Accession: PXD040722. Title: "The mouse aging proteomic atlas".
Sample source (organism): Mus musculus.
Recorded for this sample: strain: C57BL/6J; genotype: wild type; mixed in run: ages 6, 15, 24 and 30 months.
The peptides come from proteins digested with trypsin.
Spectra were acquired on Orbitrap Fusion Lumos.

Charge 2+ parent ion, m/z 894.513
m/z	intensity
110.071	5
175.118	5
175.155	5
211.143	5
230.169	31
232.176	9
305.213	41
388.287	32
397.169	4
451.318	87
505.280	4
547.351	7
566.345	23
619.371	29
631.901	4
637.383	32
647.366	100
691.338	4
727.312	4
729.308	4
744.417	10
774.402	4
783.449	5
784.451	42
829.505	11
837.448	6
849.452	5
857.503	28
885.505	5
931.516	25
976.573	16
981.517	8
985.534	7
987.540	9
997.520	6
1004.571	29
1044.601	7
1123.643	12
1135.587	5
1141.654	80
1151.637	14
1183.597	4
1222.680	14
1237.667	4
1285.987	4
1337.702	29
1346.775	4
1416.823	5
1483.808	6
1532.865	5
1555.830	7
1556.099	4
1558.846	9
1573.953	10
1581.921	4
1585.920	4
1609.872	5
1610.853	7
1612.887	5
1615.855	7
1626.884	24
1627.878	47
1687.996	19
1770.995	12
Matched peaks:
m/z 451.318: y(1)
m/z 566.345: y(2)
m/z 637.383: y(3)
m/z 784.451: y(4)
m/z 931.516: y(5)
m/z 1044.601: y(6)
m/z 1141.654: y(7)
m/z 647.366: b(2)
m/z 744.417: b(3)
m/z 857.503: b(4)
m/z 1004.571: b(5)
m/z 1151.637: b(6)
m/z 1222.680: b(7)
m/z 1337.702: b(8)
m/z 1123.643: y(7)-H2O
m/z 987.540: b(5)-NH3
m/z 619.371: a(2)
m/z 829.505: a(4)
m/z 976.573: a(5)
m/z 885.505: p-H2O++
m/z 211.143: int. PL
m/z 505.280: int. PLFF
m/z 691.338: int. PLFFAD
m/z 305.213: whole tag
Shortlist: {"[+304.2071]-NK[+100.0160]PLFFADK[+304.2071]": 0.90}
PTMs: a TMTpro tag on the N-terminus, succinylation on K2 and a TMTpro tag on K9
Calculated monoisotopic mass: 1787.0115 Da
Explained intensity: 65%
Bond coverage: 7 of 8
Taxon: Mus musculus
Neutral mass: 1787.011 Da